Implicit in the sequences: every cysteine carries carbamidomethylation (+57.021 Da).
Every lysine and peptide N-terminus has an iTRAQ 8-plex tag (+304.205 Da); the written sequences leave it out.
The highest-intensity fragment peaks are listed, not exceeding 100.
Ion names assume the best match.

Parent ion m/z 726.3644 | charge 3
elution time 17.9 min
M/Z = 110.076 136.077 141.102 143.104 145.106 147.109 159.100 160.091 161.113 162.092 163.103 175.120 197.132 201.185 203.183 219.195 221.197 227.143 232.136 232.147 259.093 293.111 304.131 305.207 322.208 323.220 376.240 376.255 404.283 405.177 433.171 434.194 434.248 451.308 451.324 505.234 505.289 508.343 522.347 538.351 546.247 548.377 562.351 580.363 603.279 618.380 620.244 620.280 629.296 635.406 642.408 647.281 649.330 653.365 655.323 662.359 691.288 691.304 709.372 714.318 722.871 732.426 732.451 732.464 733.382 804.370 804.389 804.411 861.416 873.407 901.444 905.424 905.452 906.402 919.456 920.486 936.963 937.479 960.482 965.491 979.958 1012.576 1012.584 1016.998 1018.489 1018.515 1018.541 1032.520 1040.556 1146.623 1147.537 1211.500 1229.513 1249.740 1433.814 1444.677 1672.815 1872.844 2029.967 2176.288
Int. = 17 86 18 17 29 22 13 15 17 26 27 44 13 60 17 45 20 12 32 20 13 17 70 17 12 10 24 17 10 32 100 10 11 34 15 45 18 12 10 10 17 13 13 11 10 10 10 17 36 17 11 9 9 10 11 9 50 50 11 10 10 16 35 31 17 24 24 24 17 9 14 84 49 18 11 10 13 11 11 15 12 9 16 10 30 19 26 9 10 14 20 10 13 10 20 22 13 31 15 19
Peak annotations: 1444.677 = y(9), 1147.537 = b(8)-H2O, 505.289 = b(2), 376.255 = b(1), 451.324 = y(1), 901.444 = y(12) 2+, 1672.815 = y(11), 919.456 = b(6), 618.380 = b(3), 1012.576 = y(5), 649.330 = y(8)-H2O 2+
Candidate peptides:
1. AELDEGMDEEFRK: 0.90
Modifications: only the fixed ones | Chemical formula: C79[13C]14H149N23[15N]2O32S | Error: -10.0 ppm | Cleavages seen: 7 of 12 | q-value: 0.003 | Order not shown by the fragments: E5-G6, M7-D8, E9-R12

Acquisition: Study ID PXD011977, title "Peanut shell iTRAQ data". The sample under study is from Arachis hypogaea. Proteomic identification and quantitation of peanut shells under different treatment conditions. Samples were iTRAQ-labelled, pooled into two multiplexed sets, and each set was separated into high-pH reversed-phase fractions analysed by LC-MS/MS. Conditions of this sample: run type: fraction series; material: shell; extract: high-pH reversed-phase peptide fraction; itraq channels: mixed treatment conditions. Enzymatic digestion was performed using trypsin. Tandem mass spectra were obtained on TripleTOF 5600.